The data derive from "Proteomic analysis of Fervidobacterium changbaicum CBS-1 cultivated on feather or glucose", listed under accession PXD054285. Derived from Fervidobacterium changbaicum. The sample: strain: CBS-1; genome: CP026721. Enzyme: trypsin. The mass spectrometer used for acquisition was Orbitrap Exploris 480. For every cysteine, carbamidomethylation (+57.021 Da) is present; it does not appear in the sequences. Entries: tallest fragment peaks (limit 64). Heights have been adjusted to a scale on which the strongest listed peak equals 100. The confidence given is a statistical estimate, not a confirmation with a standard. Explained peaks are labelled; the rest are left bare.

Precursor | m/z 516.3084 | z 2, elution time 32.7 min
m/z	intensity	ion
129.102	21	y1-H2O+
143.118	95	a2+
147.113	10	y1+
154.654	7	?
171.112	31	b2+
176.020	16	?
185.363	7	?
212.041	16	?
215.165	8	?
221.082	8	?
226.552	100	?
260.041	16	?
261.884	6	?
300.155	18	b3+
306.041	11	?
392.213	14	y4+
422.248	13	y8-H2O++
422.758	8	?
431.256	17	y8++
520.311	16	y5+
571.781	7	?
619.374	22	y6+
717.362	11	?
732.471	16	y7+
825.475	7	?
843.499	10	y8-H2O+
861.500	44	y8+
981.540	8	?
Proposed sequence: GIEIVKGTSK (0.99)
Molecular formula: C45H82N12O15
Error: -0.0 ppm
Intensity explained: 58%
Protein match: GLUG domain-containing protein (CBS1_07545, A0ABX5QT97)
Species: Fervidobacterium changbaicum
Stretches of unproven order: G1-I2, G7-S9